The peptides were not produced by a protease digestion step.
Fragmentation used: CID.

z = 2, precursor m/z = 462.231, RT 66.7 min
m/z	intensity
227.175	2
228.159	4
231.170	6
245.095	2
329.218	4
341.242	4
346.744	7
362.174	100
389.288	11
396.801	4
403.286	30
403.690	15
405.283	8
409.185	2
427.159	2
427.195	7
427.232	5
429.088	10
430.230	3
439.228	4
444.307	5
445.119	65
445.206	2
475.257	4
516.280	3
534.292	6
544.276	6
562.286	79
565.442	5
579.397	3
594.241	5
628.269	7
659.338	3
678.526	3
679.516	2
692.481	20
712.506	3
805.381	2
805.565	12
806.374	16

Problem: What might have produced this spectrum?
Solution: LGYDLPM[Oxidation]V
ID confidence: confident, 99%

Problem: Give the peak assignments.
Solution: int(PM[Oxidation]) (245.10); y3 (362.17); precursor-CH4SO²⁺ (430.23); y4 (475.26); a5 (534.29); b5-H2O (544.28); b5 (562.29); b6 (659.34); b7 (806.37)